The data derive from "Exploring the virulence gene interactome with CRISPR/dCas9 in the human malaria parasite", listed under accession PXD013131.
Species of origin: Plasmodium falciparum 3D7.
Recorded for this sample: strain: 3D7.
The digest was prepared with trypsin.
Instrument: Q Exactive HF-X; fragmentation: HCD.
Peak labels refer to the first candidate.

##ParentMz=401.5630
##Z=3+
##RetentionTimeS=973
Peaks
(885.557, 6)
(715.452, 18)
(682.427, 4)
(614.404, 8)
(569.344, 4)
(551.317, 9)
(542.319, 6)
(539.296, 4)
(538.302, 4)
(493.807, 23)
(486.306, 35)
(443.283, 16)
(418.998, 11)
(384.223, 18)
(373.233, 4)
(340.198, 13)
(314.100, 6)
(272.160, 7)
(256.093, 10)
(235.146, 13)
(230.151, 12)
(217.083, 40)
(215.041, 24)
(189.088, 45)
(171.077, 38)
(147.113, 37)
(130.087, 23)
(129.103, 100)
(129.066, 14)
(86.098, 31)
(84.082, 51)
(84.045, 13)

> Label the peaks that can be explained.
y1 +K at 147.113, y4 +PNK at 486.306, y5 +K at 614.404, y6 +T at 715.452, y8 +GL at 885.557, y8 2+ at 443.283, y9 2+ +T at 493.807, y10 2+ +D at 551.317, b2 +TD at 217.083, y1-H2O at 129.103, y1-NH3 at 130.087, y4-NH3 2+ at 235.146, y10-H2O 2+ at 542.319, a2 at 189.088, int TK at 230.151, int TGL at 272.160, int KPN at 340.198, imm K-NH3 at 84.082, imm L/I at 86.098

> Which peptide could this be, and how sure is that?
TDTGLTKPNKK - almost certain

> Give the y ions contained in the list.
y1, y4, y5, y6, y8, y9 and y10.

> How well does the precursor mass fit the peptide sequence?
Compared with the calculated m/z (401.5628), the error amounts to +0.4 ppm.